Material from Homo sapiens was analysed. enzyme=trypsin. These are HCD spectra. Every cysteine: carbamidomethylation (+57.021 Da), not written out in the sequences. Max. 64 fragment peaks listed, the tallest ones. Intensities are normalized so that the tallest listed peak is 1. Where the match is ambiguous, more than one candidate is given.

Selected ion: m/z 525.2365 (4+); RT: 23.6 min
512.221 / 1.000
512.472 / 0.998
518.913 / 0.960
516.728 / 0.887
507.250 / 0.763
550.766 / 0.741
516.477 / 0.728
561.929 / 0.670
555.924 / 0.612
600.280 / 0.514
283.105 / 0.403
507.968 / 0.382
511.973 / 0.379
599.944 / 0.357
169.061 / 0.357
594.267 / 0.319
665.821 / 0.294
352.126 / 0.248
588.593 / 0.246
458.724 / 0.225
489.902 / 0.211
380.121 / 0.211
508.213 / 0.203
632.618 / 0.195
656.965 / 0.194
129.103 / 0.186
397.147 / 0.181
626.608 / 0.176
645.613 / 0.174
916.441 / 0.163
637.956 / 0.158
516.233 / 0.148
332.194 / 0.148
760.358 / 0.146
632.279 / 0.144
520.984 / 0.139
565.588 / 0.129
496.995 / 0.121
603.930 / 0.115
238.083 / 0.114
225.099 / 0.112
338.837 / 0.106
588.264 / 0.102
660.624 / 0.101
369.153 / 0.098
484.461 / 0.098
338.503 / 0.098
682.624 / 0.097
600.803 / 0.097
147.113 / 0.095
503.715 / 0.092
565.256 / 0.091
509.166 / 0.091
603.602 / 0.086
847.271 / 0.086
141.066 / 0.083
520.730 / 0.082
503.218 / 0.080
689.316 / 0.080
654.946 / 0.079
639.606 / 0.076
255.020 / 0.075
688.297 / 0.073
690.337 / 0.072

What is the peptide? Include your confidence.
#1 EGNNESHMVSPPEKDDGQK | 99%

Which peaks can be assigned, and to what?
| m/z | ion |
|---|---|
| 129.103 | y1-H2O |
| 147.113 | y1 |
| 169.061 | b2-H2O |
| 283.105 | b3-H2O |
| 332.194 | y3 |
| 338.503 | y9^3 |
| 338.837 | y9^3 M+1 |
| 397.147 | b4-H2O |
| 458.724 | y8^2 |
| 489.902 | y13^3 |
| 507.250 | y9^2 |
| 518.913 | y14^3 |
| 520.730 | p-H2O^4 |
| 520.984 | p-NH3^4 |
| 550.766 | y10^2 |
| 561.929 | y15^3 |
| 599.944 | y16^3 |
| 600.280 | y16^3 M+1 |
| 637.956 | y17^3 |
| 656.965 | y18^3 |
| 665.821 | y12^2 |
| 916.441 | y8 |

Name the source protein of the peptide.
Coiled-coil domain-containing protein 40 (CCDC40, Q4G0X9), residues 24 to 42.

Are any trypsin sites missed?
n = 1; after K14.